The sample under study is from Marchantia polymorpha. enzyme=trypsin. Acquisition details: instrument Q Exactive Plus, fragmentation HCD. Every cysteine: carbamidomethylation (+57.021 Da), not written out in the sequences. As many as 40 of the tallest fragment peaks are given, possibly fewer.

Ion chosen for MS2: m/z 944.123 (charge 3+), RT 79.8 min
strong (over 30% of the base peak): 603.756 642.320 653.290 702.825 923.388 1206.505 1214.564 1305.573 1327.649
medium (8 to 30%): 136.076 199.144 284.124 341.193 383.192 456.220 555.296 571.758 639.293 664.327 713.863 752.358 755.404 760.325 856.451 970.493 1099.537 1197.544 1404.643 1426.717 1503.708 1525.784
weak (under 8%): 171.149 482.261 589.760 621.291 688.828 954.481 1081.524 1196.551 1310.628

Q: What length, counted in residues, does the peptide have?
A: It has 26 residues.

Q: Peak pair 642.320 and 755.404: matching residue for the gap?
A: The gap amounts to 113.084; the matching residue is leucine or isoleucine (L/I) at residue mass 113.084.

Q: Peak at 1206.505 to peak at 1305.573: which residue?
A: The gap amounts to 99.068; the matching residue is valine (V) at residue mass 99.068.

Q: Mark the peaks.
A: 341.19 y_3 | 456.22 y_4 | 642.32 y_6 | 755.40 y_7 | 856.45 y_8 | 970.49 y_9 | 1099.54 y_10 | 1214.56 y_11 | 1327.65 y_12 | 664.33 y_12(2+) | 1426.72 y_13 | 713.86 y_13(2+) | 1525.78 y_14 | 954.48 y_18(2+) | 760.33 b_7 | 923.39 b_8 | 1206.51 b_11 | 603.76 b_11(2+) | 1305.57 b_12 | 653.29 b_12(2+) | 1404.64 b_13 | 702.83 b_13(2+) | 1503.71 b_14 | 752.36 b_14(2+) | 1081.52 y_10-18 | 1196.55 y_11-18 | 1197.54 y_11-17 | 1310.63 y_12-17 | 171.15 internal VV-28 | 199.14 internal VV | 284.12 internal PGE | 383.19 internal PGEV | 482.26 internal PGEVV | 136.08 immonium Y

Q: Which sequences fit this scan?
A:
1. YDSTHGVYPGEVVVLDENTLSVDGHK	0.99

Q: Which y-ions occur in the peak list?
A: y3, y4, y6, y7, y8, y9, y10, y11, y12, y13, y14 and y18.

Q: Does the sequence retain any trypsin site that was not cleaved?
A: No site was missed.